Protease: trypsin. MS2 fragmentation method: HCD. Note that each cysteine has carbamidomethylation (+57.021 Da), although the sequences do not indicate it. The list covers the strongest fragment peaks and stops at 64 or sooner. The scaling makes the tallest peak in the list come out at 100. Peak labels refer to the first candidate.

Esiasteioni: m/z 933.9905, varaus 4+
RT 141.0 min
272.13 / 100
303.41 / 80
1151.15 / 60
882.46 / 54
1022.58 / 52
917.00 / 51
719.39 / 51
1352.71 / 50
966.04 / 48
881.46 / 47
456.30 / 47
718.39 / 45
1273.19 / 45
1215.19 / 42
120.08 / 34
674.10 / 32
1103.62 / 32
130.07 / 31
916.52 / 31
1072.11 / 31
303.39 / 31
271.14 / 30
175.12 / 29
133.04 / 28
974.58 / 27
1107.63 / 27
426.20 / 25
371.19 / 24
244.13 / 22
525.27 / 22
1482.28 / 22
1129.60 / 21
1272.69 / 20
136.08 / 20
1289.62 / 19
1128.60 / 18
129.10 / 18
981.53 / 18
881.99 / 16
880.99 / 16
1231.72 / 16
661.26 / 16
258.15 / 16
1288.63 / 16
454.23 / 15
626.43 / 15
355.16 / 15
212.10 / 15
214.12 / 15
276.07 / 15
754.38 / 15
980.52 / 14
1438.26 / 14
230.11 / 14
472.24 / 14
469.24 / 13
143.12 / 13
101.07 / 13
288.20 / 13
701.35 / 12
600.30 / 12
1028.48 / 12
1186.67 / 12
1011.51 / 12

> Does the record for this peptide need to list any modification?
Yes; deamidation on N1.

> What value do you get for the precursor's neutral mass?
3731.933 Da [(m/z − 1.00728) × 4].

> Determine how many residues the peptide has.
Length: 37 residues.

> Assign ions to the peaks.
272.13 b3 | 1151.15 y21²⁺ | 1022.58 y18²⁺ | 1352.71 y25²⁺ | 966.04 y17²⁺ | 456.30 y4 | 1273.19 y24²⁺ isotope | 1215.19 y23²⁺ | 1103.62 y9 | 1072.11 y19²⁺ | 175.12 y1 | 133.04 imm C(cam) | 974.58 y8 | 1107.63 y20²⁺ | 371.19 b4 | 244.13 a3 | 525.27 b6-H2O | 1272.69 y24²⁺ | 136.08 imm Y | 880.99 y15²⁺ | 1231.72 y10 | 258.15 int KE | 454.23 b5-H2O | 212.10 int TAG-H2O | 276.07 int CD | 754.38 b9-H2O | 230.11 int TAG | 472.24 b5 | 701.35 b8 | 600.30 b7 | 1186.67 y22²⁺

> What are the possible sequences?
N[Deamidated]GVVTAGTASGICDGASAVIVASEEALKEYNLKPLAR
Assignment confidence: 0.95
Other possibilities: -

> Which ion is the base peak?
Identity of m/z 272.13: b3 - the first 3 residues (NGV), charge 1+.

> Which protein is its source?
HL08109p (Acaa, Q9VL70), residues 244 to 280.